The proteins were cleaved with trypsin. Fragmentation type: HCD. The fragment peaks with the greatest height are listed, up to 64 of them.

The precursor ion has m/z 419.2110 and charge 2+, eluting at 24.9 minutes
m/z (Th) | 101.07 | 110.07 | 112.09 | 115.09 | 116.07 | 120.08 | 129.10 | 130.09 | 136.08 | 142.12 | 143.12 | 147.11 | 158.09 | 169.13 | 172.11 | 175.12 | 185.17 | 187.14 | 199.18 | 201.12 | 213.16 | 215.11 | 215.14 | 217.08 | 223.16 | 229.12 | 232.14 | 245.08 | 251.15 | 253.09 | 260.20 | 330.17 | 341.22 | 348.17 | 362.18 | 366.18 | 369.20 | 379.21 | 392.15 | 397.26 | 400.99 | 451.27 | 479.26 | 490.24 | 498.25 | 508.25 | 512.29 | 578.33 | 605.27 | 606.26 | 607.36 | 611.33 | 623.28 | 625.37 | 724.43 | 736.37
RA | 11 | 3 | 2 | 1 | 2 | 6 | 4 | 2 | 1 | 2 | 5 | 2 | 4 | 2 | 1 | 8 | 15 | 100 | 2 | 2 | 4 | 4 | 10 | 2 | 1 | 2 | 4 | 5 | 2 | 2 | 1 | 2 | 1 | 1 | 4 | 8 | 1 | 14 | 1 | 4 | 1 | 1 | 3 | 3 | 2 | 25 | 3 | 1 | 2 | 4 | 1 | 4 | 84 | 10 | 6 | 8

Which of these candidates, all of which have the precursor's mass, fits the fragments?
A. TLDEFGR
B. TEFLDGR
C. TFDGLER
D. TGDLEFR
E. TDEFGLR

Candidate A. Matches (b and y ions) = 8 for A, 3 for B, 2 for C, 2 for D and 3 for E.

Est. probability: 0.99
Peak labels: y1 175.12; y2 232.14; y3 379.21; y4 508.25; y5 623.28; y6 736.37; b2 215.14; b3 330.17; y1-NH3 158.09; y2-NH3 215.11; y3-NH3 362.18; y4-H2O 490.24; y5-H2O 605.27; y5-NH3 606.26; a2 187.14; LD-CO internal 201.12; DE-CO internal 217.08; LD internal 229.12; DE internal 245.08; DEF internal 392.15; immonium R-NH3 112.09; immonium F 120.08